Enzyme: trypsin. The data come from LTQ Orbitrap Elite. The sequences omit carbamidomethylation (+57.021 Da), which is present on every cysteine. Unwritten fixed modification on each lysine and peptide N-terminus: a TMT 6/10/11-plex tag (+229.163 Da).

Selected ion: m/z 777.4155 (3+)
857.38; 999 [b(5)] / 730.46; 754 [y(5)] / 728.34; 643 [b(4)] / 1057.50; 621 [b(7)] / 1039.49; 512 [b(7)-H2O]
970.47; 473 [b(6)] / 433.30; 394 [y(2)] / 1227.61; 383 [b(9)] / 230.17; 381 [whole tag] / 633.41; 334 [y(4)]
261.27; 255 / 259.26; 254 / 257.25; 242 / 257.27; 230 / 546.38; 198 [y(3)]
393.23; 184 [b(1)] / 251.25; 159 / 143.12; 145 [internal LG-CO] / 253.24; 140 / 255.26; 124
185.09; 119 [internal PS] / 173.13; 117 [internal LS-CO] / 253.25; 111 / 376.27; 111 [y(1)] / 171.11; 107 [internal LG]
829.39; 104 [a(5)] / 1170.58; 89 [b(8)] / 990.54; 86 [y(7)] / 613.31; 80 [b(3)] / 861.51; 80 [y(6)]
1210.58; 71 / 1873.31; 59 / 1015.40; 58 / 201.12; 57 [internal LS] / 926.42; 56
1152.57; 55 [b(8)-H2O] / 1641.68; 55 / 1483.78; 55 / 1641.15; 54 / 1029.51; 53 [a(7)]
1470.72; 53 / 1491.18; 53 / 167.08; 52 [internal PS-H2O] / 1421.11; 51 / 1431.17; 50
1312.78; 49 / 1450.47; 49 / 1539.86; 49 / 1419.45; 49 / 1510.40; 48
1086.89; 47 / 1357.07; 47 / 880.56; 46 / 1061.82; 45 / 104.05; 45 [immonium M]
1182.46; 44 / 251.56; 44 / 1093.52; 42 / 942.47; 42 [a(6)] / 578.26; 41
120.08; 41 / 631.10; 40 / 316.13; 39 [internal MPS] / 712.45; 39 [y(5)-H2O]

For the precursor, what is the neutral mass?
2329.225 Da, calculated as (m/z − 1.00728) × 3.

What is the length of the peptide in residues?
Number of residues: 17.

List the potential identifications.
YYGDELSLGLEMPSLGK (confidence 99%)